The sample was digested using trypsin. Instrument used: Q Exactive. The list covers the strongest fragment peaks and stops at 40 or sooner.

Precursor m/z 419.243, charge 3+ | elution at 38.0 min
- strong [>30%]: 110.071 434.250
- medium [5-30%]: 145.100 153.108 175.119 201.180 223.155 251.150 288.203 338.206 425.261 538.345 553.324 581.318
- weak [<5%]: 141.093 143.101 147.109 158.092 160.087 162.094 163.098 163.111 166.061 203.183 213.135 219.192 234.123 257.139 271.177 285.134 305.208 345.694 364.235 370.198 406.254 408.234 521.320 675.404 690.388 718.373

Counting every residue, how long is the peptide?
The peptide is 7 residues long.

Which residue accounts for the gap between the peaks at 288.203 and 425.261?
Observed 137.058, residue mass 137.059, matched to histidine (H).

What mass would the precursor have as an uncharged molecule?
Mass (neutral) 1254.707 Da, computed as (m/z − 1.00728) × 3.

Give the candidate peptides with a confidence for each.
{"(+304.21)-EFHLHLR": "almost certain"}

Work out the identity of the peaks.
Imm-H: 110.071
y1-NH3: 158.092
y1: 175.119
y3++: 213.135
int HL-CO: 223.155
int HL: 251.150
int FH-CO: 257.139
y2-NH3: 271.177
int FH: 285.134
y2: 288.203
y5++: 338.206
int LHL: 364.235
y3-NH3: 408.234
y3: 425.261
b1: 434.250
y4-NH3: 521.320
y4: 538.345
a2: 553.324
b2: 581.318
y5: 675.404
a3: 690.388

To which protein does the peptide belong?
Complement C4-A (C4A, P0C0L4), residues 832 to 838; number of other genes with the same peptide: 1.

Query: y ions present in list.
y1, y2, y3, y4 and y5.

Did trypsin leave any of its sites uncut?
No missed cleavages.

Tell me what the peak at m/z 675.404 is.
The identity of the m/z 675.404 peak is y5: the last 5 residues (HLHLR), charge 1+.